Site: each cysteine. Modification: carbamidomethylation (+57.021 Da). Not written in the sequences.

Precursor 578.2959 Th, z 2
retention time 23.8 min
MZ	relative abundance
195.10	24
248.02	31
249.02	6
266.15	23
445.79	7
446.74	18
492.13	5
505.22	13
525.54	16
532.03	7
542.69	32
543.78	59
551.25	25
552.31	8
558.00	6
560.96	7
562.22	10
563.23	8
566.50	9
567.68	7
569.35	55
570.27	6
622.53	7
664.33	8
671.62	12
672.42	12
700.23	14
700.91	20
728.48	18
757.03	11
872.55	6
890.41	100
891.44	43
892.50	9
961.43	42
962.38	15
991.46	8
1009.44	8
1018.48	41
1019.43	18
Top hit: HGAPELSMSVK
Estimated probability: 99%
Modifications: none
Monoisotopic mass: 1154.5754 Da
Mass error: +1.6 ppm
Share of listed intensity explained: 62%
Backbone bonds with an ion: 6 of 10
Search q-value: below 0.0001
Stretches of unproven order: P4-E5, S7-V10
Annotated peaks: 551.25 -> y5 | 664.33 -> y6 | 890.41 -> y8 | 445.79 -> y8++ | 961.43 -> y9 | 1018.48 -> y10 | 195.10 -> b2 | 266.15 -> b3 | 492.13 -> b5 | 1009.44 -> b10 | 505.22 -> b10++ | 872.55 -> y8-H2O | 248.02 -> b3-H2O | 991.46 -> b10-H2O | 569.35 -> precursor-H2O++ | 552.31 -> y5 isotope | 891.44 -> y8 isotope | 962.38 -> y9 isotope | 1019.43 -> y10 isotope

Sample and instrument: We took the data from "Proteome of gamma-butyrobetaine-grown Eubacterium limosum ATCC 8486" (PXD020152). This one is from Eubacterium limosum. Recorded for this sample: strain: ATCC 8486; genome: CP019962.1; material: cells; treatment: gamma-butyrobetaine as growth substrate; dose: 50 mM; medium: defined anaerobic low salt medium. For digestion, trypsin was used. MS used: Orbitrap Fusion. Fragments were measured at unit resolution, so match them within 0.5 m/z.